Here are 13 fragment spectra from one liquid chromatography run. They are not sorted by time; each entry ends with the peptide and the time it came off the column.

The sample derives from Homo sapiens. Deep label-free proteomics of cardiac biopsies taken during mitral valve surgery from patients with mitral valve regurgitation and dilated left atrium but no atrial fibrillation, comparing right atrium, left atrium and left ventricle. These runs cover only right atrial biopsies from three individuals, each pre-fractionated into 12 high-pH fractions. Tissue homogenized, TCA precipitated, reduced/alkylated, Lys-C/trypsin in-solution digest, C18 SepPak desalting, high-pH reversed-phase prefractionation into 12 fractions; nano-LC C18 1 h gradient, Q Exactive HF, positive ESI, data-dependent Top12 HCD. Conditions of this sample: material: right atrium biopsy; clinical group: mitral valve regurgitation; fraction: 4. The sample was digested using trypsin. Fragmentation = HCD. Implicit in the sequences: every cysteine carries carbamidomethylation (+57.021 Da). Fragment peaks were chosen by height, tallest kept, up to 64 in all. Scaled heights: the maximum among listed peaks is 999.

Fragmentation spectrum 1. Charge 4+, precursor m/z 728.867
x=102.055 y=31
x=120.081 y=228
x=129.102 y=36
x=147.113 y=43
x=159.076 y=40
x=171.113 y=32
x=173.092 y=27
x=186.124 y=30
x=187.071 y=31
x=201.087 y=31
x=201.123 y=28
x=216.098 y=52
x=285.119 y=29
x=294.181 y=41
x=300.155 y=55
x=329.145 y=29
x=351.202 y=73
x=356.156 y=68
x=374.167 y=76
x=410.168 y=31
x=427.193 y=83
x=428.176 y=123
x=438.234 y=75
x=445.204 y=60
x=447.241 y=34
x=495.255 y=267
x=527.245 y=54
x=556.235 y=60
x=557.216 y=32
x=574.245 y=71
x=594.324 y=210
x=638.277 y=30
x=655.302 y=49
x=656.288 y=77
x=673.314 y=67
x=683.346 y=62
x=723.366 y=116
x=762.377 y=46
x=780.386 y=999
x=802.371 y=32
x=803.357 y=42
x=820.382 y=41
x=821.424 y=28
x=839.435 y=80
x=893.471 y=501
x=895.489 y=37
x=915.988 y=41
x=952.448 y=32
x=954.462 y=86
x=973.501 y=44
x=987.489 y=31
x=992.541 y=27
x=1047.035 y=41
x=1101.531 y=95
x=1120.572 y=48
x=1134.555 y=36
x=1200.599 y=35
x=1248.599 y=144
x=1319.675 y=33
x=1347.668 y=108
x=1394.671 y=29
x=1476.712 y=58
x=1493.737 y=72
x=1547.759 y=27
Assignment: ASNTAEVFFDGVRVPSENVLGEVGSGFK (prob. 99%)
Labelled peaks: 780.386: y8; 893.471: y9; 495.255: y5; 120.081: imm F; 594.324: y6; 428.176: b5-17; 723.366: y7; 427.193: b5-18; 656.288: b7-17; 374.167: b4; 438.234: y4; 351.202: y3; 1493.737: b14; 574.245: b6; 356.156: b4-18; 673.314: b7; 556.235: b6-18; 445.204: b5; 1476.712: b14-17; 300.155: int AEV; 527.245: int PSENV; 216.098: int NT; 655.302: b7-18; 1120.572: y21(2+); 762.377: y8-18; 973.501: y19(2+); 147.113: y1; 803.357: b8-17; 820.382: b8; 915.988: y18(2+); 1047.035: y20(2+); 294.181: y2; 159.076: b2; 129.102: y1-18; 1200.599: b23-18(2+); 447.241: y9(2+); 557.216: b6-17; 171.113: int LG; 802.371: b8-18; 952.448: b18-17(2+); 187.071: int GE; 410.168: int FFD; 201.087: int AE; 102.055: imm E; 1394.671: b13; 992.541: y10; 173.092: int TA
Retention time: 55.5 min

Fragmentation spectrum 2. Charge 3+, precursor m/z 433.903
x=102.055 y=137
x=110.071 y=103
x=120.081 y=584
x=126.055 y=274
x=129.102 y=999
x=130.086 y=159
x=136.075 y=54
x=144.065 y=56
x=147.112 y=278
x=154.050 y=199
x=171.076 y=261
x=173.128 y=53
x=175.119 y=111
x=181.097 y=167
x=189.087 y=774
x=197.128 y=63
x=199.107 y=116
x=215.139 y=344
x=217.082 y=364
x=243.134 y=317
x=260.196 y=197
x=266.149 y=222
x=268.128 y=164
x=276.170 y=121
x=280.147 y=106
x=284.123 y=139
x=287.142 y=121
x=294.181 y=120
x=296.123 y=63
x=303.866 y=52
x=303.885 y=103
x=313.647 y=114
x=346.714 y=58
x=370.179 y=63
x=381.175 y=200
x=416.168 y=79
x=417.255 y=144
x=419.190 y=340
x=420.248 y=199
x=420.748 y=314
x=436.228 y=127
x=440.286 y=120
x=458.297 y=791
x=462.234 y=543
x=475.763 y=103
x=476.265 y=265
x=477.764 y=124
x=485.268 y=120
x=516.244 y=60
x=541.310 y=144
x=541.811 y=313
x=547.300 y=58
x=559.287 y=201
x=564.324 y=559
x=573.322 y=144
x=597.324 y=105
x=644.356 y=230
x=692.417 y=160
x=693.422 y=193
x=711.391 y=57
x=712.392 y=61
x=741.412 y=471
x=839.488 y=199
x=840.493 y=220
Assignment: AKDFPPADPTIK (prob. 99%)
Labelled peaks: 129.102: y1-18; 458.297: y4; 120.081: imm F; 462.234: b4; 741.412: y7; 147.112: y1; 644.356: y6; 266.149: int PPA; 559.287: b5; 381.175: int PPAD; 260.196: y2; 130.086: y1-17; 573.322: y5; 284.123: int PAD; 440.286: y4-18; 280.147: b5(2+)
Apparently also in the isolation window: SELEFKFNRK [z=3] - 217.082: b2; 417.255: y3; 564.324: y4; 692.417: y5; 839.488: y6
Retention time: 25.4 min

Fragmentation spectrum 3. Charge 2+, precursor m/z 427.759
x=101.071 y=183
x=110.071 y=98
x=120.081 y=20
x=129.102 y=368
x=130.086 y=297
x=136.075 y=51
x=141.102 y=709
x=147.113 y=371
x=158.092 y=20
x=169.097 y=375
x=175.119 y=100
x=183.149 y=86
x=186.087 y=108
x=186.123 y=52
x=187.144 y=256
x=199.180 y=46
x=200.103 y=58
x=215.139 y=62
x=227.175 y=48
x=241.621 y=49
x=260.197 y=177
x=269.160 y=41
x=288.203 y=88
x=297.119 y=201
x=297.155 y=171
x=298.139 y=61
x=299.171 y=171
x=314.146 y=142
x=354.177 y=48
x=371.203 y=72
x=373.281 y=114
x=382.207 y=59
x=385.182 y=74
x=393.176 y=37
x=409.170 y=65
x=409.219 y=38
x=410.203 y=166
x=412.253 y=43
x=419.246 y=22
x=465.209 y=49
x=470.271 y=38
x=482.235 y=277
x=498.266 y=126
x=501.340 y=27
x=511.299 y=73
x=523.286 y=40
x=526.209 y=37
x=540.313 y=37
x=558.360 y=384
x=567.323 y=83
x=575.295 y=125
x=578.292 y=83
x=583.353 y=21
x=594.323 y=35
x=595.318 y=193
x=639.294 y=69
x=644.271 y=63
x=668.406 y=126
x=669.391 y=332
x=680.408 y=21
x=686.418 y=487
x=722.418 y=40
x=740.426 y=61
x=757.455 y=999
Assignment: QQPQLLK (prob. 85%)
Labelled peaks: 147.113: y1; 129.102: y1-18; 130.086: y1-17; 482.235: b4; 595.318: b5; 101.071: a1; 260.197: y2; 373.281: y3; 578.292: b5-17; 567.323: a5; 465.209: b4-17; 354.177: b3; 501.340: y4; 419.246: p-17(2+)
Retention time: 16.1 min

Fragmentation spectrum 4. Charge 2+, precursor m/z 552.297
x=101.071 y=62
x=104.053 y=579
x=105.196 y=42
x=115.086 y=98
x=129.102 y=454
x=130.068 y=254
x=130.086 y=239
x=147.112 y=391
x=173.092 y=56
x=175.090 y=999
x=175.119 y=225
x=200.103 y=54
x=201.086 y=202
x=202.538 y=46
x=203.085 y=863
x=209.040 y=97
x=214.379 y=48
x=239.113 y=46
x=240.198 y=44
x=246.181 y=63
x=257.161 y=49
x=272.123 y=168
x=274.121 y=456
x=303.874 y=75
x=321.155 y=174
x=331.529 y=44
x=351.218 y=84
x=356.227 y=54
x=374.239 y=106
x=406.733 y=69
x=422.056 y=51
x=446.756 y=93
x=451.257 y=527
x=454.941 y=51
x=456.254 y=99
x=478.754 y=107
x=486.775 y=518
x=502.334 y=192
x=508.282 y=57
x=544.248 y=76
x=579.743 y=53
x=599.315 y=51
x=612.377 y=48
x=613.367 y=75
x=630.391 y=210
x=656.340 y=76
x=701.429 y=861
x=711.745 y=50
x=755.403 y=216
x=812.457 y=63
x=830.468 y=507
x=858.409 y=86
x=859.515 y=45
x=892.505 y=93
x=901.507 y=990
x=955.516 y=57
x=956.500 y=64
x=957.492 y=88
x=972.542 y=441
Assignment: MAAEAQKQVK (prob. 99%)
Labelled peaks: 175.090: a2; 901.507: y8; 203.085: b2; 701.429: y6; 104.053: imm M; 451.257: y8(2+); 486.775: y9(2+); 830.468: y7; 274.121: b3; 129.102: y1-18; 972.542: y9; 147.112: y1; 130.086: y1-17; 630.391: y5; 201.086: int AE; 502.334: y4; 272.123: int AAE; 374.239: y3; 456.254: int AQKQ; 858.409: b8; 351.218: y6(2+); 613.367: y5-17; 406.733: y7-18(2+); 246.181: y2; 812.457: y7-18; 101.071: imm Q; 955.516: y9-17; 173.092: int AE-28; 200.103: int AQ; 356.227: y3-18; 257.161: int QK
Retention time: 7.4 min

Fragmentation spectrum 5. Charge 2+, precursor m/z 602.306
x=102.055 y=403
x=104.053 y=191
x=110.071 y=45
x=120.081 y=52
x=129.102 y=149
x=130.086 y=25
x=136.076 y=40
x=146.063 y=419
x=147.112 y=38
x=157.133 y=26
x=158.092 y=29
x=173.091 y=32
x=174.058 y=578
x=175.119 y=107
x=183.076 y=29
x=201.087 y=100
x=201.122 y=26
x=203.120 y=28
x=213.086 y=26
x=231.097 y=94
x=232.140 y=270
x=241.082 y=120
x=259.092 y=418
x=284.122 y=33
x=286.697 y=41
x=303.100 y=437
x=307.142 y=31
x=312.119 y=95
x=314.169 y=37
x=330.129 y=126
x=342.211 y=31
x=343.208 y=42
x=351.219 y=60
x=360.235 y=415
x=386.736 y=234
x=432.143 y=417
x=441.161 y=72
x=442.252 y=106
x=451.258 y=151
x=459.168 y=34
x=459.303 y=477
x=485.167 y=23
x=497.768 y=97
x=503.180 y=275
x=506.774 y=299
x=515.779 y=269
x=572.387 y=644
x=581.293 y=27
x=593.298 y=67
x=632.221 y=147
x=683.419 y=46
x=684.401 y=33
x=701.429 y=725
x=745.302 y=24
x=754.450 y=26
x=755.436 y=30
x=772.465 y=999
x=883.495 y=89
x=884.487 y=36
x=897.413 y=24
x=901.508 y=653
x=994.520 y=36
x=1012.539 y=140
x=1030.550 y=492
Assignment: (+42.01)-MEEAELVKGR (prob. 99%)
Labelled peaks: 772.465: y7; 701.429: y6; 901.508: y8; 572.387: y5; 174.058: b1; 1030.550: y9; 459.303: y4; 303.100: b2; 146.063: a1; 259.092: int EE; 432.143: b3; 360.235: y3; 102.055: imm E; 506.774: y9-18(2+); 503.180: b4; 232.140: y2; 515.779: y9(2+); 386.736: y7(2+); 104.053: imm M; 451.258: y8(2+); 632.221: b5; 1012.539: y9-18; 330.129: int EEA; 241.082: int EE-18; 175.119: y1; 442.252: y8-18(2+); 201.087: int EA; 312.119: int EEA-18; 231.097: int EE-28; 883.495: y8-18; 593.298: p-18(2+); 351.219: y6(2+); 683.419: y6-18; 343.208: y3-17; 286.697: y5(2+); 314.169: int AEL; 884.487: y8-17; 459.168: int EEAE; 684.401: y6-17; 173.091: int EA-28; 342.211: y6-18(2+); 755.436: y7-17; 158.092: y1-17; 183.076: int EA-18; 754.450: y7-18; 745.302: b6; 485.167: b4-18
Retention time: 35.7 min

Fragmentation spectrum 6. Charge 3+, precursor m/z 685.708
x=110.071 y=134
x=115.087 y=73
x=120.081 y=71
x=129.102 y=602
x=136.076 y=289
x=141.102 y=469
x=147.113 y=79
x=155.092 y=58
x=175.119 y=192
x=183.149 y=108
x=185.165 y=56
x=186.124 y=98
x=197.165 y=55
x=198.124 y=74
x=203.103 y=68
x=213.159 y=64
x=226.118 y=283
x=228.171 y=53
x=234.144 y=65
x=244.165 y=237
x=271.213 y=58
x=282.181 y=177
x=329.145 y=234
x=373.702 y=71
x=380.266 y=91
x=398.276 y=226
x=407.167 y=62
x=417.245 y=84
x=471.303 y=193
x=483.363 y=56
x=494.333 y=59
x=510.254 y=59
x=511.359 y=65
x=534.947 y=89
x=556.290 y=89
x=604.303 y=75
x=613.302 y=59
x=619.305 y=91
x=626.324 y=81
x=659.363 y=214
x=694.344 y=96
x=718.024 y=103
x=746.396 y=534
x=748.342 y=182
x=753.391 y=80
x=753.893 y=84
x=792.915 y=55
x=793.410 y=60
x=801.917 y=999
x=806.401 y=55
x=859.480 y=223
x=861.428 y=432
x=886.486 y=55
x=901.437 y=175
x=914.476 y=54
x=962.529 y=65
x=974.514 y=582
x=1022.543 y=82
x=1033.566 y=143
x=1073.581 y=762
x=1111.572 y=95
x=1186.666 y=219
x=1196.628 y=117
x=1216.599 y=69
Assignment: VKPQPPLSDAYLSGMPAKR (prob. 99%)
Labelled peaks: 801.917: y15(2+); 746.396: y7; 136.076: imm Y; 859.480: y8; 659.363: y6; 471.303: y4; 175.119: y1; 1033.566: b10; 1196.628: b11; 753.893: y14(2+)+i; 1022.543: y9; 753.391: y14(2+); 373.702: y7(2+); 962.529: b9; 793.410: y15-17(2+); 510.254: int PPLSD; 914.476: y17(2+); 228.171: b2
Retention time: 36.1 min

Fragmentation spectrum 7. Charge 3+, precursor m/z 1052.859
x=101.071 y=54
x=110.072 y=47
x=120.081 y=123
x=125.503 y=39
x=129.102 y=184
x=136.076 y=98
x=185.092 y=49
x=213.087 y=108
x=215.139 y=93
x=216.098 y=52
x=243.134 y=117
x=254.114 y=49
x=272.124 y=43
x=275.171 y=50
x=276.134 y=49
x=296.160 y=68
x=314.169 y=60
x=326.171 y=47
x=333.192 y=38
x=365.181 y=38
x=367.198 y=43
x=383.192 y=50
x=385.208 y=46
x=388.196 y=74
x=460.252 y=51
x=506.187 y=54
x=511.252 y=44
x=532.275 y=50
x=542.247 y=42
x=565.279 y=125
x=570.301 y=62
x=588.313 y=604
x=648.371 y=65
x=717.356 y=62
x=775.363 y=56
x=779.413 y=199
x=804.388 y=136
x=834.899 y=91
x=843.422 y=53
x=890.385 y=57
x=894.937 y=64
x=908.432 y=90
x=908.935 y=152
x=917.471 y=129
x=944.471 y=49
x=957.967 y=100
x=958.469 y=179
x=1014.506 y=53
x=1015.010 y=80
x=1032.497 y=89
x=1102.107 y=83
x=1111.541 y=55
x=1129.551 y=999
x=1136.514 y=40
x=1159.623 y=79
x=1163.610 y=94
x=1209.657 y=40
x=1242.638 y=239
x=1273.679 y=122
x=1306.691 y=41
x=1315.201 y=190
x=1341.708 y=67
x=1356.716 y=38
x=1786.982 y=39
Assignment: KKEVYMPSSIFQDDFVIPDISEPGTWK (prob. 99%)
Labelled peaks: 1129.551: y10; 588.313: y5; 1242.638: y11; 779.413: b6; 129.102: b2(2+); 958.469: b16(2+)+i; 908.935: b15(2+)+i; 804.388: y7; 917.471: y8; 565.279: y10(2+); 120.081: imm F; 213.087: int PD; 957.967: b16(2+); 136.076: imm Y; 1163.610: b10; 834.899: b14(2+); 908.432: b15(2+); 1032.497: y9; 1015.010: b17(2+)+i; 1341.708: y12; 648.371: b5; 570.301: y5-18; 717.356: y6; 1111.541: y10-18; 101.071: imm Q; 506.187: int FQDD; 1014.506: b17(2+); 532.275: int PSSIF; 185.092: int PS; 254.114: int PSS-18; 276.134: int FQ; 326.171: int IPD; 385.208: int PSSI; 272.124: int PSS; 542.247: int PDISE; 333.192: y2
Retention time: 55.9 min

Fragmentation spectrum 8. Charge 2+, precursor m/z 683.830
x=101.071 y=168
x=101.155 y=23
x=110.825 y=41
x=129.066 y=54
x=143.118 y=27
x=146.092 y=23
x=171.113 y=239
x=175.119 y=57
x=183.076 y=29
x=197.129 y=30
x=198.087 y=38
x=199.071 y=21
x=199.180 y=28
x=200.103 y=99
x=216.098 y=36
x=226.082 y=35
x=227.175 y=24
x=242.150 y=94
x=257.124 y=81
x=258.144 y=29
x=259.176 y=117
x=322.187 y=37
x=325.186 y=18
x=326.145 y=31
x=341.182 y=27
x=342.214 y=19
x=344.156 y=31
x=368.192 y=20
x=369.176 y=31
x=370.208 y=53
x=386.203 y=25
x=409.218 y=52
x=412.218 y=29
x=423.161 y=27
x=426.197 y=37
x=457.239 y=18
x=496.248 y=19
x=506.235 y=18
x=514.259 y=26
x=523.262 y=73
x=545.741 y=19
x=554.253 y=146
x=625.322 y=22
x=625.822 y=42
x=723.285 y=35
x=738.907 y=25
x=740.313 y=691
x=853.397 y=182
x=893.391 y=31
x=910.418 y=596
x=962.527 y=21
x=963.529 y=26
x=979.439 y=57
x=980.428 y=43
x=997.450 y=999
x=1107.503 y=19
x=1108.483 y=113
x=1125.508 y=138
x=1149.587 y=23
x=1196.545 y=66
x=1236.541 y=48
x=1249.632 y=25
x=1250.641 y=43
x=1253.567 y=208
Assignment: IGAQSGLGCNSFR (prob. 99%)
Labelled peaks: 997.450: y9; 740.313: y6; 910.418: y8; 171.113: b2; 1253.567: y12; 853.397: y7; 101.071: imm Q; 554.253: y10-18(2+); 1125.508: y10; 1108.483: y10-17; 200.103: int AQ; 242.150: b3; 257.124: int GAQ; 523.262: y4; 1196.545: y11; 175.119: y1; 979.439: y9-18; 129.066: int GA; 370.208: b4; 409.218: y3; 1236.541: y12-17; 980.428: y9-17; 198.087: int QS-18; 322.187: y2; 216.098: int QS; 723.285: y6-17; 893.391: y8-17; 344.156: int GAQS; 258.144: int SGL; 143.118: a2; 514.259: b6; 386.203: int QSGL; 1107.503: y10-18; 342.214: a4; 496.248: b6-18; 457.239: b5; 506.235: y4-17
Retention time: 28.4 min

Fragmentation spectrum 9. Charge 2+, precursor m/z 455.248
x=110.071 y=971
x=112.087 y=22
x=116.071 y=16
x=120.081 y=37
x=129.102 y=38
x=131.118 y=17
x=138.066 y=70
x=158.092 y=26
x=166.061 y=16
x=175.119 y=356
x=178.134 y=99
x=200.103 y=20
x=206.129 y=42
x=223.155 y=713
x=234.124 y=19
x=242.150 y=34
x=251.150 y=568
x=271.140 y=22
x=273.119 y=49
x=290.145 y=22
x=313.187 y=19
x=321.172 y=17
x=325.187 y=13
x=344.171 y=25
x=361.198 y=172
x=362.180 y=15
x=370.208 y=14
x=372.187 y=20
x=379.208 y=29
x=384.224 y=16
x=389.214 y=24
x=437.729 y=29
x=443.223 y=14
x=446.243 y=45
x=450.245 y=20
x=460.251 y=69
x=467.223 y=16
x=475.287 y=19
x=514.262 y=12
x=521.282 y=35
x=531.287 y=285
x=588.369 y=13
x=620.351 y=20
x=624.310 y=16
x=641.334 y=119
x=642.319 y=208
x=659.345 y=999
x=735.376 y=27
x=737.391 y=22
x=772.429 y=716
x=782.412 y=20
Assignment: HLQAAVDR (prob. 99%)
Labelled peaks: 659.345: y6; 110.071: imm H; 772.429: y7; 223.155: a2; 251.150: b2; 175.119: y1; 531.287: y5; 642.319: y6-17; 361.198: b3-18; 641.334: y6-18; 460.251: y4; 273.119: y2-17; 446.243: p-18(2+); 521.282: b5; 242.150: int LQ; 379.208: b3; 735.376: b7; 158.092: y1-17; 389.214: y3; 112.087: imm R-17; 271.140: int QAA; 290.145: y2; 200.103: int QA; 620.351: b6; 372.187: y3-17; 450.245: b4; 313.187: int LQA; 321.172: y6-18(2+); 384.224: int LQAA; 362.180: b3-17; 443.223: y4-17; 370.208: int QAAV; 514.262: y5-17
Retention time: 9.6 min

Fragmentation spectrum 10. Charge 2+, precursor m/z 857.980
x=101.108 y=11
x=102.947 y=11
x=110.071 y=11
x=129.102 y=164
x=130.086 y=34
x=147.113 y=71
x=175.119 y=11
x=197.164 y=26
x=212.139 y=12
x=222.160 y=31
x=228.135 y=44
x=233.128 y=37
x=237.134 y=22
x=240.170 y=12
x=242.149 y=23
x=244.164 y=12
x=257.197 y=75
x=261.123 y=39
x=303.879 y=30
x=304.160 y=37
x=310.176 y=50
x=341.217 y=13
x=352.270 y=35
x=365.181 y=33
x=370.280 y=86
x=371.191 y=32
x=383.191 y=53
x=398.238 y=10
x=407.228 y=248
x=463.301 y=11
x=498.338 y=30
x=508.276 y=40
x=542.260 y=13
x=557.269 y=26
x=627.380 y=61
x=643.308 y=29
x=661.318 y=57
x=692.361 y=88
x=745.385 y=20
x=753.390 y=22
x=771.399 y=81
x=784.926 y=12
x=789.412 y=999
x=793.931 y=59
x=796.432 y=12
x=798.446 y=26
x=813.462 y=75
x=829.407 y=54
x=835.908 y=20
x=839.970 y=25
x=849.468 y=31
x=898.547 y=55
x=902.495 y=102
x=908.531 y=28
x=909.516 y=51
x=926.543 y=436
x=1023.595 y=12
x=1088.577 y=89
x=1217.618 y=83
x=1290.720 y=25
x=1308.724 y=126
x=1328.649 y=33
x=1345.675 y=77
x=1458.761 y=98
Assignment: KKIQEWIPPSTPYK (prob. 99%)
Labelled peaks: 789.412: y7; 926.543: b7; 407.228: y3; 129.102: y1-18; 1308.724: b11; 902.495: y8; 1458.761: y12; 1088.577: y9; 692.361: y6; 370.280: b3; 1217.618: y10; 771.399: y7-18; 1345.675: y11; 257.197: b2; 813.462: b6; 147.113: y1; 627.380: b5; 793.931: y13(2+); 898.547: a7; 383.191: int PPST; 909.516: b7-17; 310.176: y2; 508.276: y4; 261.123: int PY; 233.128: int PY-28; 352.270: b3-18; 130.086: y1-17; 1328.649: y11-17; 371.191: int IQE; 849.468: p-17(2+); 498.338: b4; 643.308: int PPSTPY; 908.531: b7-18; 557.269: int IQEW; 1290.720: b11-18; 242.149: int IQ; 240.170: b2-17; 796.432: b6-17; 1023.595: b8; 784.926: b13(2+); 101.108: a1
Retention time: 31.5 min

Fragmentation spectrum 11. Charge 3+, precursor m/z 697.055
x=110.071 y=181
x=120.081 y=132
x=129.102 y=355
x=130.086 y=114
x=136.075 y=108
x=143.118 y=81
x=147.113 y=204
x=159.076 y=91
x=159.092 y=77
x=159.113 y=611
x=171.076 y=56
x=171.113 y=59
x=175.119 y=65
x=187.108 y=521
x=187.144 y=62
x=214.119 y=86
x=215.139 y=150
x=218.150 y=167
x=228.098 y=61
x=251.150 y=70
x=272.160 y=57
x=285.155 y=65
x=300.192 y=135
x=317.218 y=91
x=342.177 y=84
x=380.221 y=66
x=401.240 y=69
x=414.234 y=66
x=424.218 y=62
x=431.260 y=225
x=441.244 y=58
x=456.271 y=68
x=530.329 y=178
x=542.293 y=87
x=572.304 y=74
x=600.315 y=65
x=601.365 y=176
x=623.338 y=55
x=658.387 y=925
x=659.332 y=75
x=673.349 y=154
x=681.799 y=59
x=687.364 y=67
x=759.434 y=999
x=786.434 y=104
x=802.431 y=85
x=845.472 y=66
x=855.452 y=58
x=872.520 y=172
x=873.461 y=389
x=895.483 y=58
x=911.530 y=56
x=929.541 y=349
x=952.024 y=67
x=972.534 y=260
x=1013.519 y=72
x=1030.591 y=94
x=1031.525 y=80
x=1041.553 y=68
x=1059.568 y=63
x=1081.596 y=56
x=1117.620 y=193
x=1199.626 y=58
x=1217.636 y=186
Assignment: SVLTGTKDAVSTGLTGAVNVAK (prob. 99%)
Labelled peaks: 759.434: y8; 658.387: y7; 159.113: y3(2+); 187.108: b2; 873.461: b9; 129.102: y1-18; 929.541: y10; 972.534: b10; 431.260: y4; 147.113: y1; 1117.620: y12; 1217.636: b13; 530.329: y5; 601.365: y6; 872.520: y9; 218.150: y2; 215.139: int LT; 300.192: b3; 130.086: y1-17; 1030.591: y11; 159.076: int TG; 317.218: y3; 214.119: int VN; 802.431: b8; 342.177: int GAVN; 143.118: int AV-28; 401.240: b4; 1041.553: b11-18; 456.271: y10-18(2+); 952.024: y20(2+); 380.221: y8(2+); 414.234: y4-17; 845.472: a9; 285.155: int AVN; 600.315: b13-18(2+); 1059.568: b11; 187.144: int LT-28; 171.113: int AV; 1199.626: b13-18; 855.452: b9-18; 895.483: y19(2+); 272.160: int LTG; 911.530: y10-18
Retention time: 45.0 min

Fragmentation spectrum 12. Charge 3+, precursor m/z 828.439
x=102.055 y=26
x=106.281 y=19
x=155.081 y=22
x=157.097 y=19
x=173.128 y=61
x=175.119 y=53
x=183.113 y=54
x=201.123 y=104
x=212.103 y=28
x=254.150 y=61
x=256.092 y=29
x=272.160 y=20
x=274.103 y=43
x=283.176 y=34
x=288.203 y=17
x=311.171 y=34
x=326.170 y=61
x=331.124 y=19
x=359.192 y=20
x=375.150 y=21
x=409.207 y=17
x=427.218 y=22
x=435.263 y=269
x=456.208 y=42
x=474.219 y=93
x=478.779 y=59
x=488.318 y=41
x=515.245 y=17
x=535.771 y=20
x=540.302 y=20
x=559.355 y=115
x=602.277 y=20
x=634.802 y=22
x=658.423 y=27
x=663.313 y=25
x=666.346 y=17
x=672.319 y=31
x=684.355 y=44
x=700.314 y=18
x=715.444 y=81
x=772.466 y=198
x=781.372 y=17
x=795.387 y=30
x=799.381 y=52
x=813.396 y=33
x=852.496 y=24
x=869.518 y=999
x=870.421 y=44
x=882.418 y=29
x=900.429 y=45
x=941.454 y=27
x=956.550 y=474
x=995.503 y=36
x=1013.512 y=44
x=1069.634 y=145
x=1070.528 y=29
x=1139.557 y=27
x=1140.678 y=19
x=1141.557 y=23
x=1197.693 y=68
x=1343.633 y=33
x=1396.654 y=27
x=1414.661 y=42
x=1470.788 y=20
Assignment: VTASDPLDTLGSEGALSPGGVASLLR (prob. 99%)
Labelled peaks: 869.518: y9; 956.550: y10; 435.263: y9(2+); 772.466: y8; 1069.634: y11; 559.355: y5; 201.123: b2; 474.219: b5; 715.444: y7; 1197.693: y13; 254.150: b3-18; 173.128: a2; 326.170: int DPL; 478.779: y10(2+); 183.113: b2-18; 175.119: y1; 799.381: b8; 900.429: b9; 1013.512: b10; 684.355: b7; 274.103: int ASD; 456.208: b5-18; 1414.661: b15; 488.318: y4; 995.503: b10-18; 311.171: int PGGV; 1343.633: b14; 256.092: int ASD-18; 1070.528: b11; 882.418: b9-18; 212.103: int PGG; 1396.654: b15-18; 1139.557: b12-18; 658.423: y6; 102.055: imm E; 852.496: y9-17; 427.218: int PLDT; 155.081: int PG; 375.150: int TASD; 540.302: int PLDTL; 1470.788: y16; 272.160: b3; 359.192: b4; 331.124: int GSEG; 157.097: int GV; 1140.678: y12; 666.346: b7-18; 288.203: y2; 781.372: b8-18
Retention time: 57.0 min

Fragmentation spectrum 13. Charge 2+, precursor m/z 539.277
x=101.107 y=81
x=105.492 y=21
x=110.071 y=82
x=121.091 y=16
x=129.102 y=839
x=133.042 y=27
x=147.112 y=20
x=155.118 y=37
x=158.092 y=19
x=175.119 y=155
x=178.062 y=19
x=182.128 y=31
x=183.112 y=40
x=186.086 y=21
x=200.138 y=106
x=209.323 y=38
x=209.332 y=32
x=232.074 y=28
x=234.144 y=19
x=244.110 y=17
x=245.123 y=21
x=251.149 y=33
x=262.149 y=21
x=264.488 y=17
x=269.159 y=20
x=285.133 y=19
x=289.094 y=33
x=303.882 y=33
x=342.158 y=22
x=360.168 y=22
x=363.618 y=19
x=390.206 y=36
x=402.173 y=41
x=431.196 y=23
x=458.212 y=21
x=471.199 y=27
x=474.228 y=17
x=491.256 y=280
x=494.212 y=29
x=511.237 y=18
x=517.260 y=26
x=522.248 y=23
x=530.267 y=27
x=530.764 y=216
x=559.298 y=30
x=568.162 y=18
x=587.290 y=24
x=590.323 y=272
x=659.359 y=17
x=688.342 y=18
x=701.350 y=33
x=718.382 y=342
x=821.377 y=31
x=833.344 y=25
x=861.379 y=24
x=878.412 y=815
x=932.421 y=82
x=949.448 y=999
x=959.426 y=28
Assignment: KACQVTQSR (prob. 99%)
Labelled peaks: 949.448: y8; 878.412: y7; 718.382: y6; 491.256: y4; 590.323: y5; 530.764: p-17(2+); 175.119: y1; 200.138: b2; 932.421: y8-17; 101.107: a1; 183.112: b2-17; 390.206: y3; 289.094: int CQ; 701.350: y6-17; 182.128: b2-18; 559.298: a5; 232.074: int AC; 530.267: p-18(2+); 133.042: imm C(cam); 471.199: b4-17; 587.290: b5; 861.379: y7-17; 431.196: y7-17(2+); 342.158: b3-18; 360.168: b3; 262.149: y2; 245.123: y2-17; 158.092: y1-17; 688.342: b6; 474.228: y4-17
Retention time: 0.4 min